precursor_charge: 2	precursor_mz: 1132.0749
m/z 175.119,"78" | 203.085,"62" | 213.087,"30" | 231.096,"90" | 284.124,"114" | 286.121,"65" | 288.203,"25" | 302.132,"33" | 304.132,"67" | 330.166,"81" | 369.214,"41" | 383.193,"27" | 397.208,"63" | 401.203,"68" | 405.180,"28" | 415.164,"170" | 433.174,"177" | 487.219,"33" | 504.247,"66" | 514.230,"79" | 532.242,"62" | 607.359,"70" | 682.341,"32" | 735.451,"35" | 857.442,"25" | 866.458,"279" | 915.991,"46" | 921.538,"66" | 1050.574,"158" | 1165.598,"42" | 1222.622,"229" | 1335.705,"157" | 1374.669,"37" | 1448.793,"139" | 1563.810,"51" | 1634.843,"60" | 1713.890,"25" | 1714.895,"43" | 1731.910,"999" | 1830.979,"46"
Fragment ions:
* 175.119 = y1 +R
* 288.203 = y2 +L
* 607.359 = y5 +GYV
* 735.451 = y6 +K
* 921.538 = y7 +W
* 1050.574 = y8 +E
* 1165.598 = y9 +D
* 1222.622 = y10 +G
* 1335.705 = y11 +L
* 1448.793 = y12 +I
* 1563.810 = y13 +D
* 1634.843 = y14 +A
* 1731.910 = y15 +P
* 866.458 = y15++
* 1830.979 = y16 +V
* 915.991 = y16++
* 203.085 = b2 +MA
* 304.132 = b3 +T
* 433.174 = b4 +E
* 532.242 = b5 +V
* 1713.890 = y15-H2O
* 1714.895 = y15-NH3
* 286.121 = b3-H2O
* 415.164 = b4-H2O
* 514.230 = b5-H2O
* 405.180 = a4
* 504.247 = a5
* 213.087 = TE-H2O internal
* 231.096 = TE internal
* 284.124 = PAD internal
* 302.132 = ATE internal
* 330.166 = TEV internal
* 383.193 = VPAD internal
* 397.208 = EVPA internal
* 401.203 = ATEV internal
Proposed peptide: MATEVPADILGDEWKGYVLR
Chance of being right: 0.99
PTMs: none | Calculated mass: 2262.1355 Da | Bond coverage: 16 of 19 | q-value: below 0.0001 | Protein's organism: Dreissena polymorpha | Stretches of unproven order: M1-A2, G16-V18

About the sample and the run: The sample was taken from Dreissena polymorpha. Protease used: trypsin. The experiment used Q Exactive as its mass spectrometer.